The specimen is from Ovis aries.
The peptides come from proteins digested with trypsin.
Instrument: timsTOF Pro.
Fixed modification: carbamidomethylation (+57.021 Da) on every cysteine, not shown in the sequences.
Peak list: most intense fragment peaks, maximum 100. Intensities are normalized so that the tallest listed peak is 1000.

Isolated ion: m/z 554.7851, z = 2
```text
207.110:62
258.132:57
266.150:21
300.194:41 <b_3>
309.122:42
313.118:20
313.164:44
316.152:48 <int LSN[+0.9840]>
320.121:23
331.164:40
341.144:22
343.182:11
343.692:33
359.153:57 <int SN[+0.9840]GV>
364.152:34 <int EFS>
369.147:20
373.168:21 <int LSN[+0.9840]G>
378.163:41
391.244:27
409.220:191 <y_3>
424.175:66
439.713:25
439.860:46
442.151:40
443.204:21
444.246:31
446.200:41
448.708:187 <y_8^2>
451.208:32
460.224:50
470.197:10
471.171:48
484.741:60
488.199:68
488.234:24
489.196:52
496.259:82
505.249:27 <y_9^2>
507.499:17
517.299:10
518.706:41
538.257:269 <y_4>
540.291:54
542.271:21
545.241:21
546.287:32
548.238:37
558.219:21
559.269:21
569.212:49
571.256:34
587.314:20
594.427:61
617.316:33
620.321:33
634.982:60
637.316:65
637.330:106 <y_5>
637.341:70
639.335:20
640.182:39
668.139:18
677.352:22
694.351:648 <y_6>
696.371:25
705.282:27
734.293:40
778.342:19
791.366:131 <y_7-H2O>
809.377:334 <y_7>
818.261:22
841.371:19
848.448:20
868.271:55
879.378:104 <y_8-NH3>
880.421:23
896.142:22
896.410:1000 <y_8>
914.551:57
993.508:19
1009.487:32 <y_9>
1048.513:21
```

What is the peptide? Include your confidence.
VLSN[+0.9840]GVEFSR, probability 0.99

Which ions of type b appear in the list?
b3.

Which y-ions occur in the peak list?
y3, y4, y5, y6, y7, y8 and y9.

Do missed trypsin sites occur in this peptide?
No, none.

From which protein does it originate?
Galactose mutarotase (GALM, A0AC11DLY0), residues 122 to 131 (not unique: other genes encoding it, 1).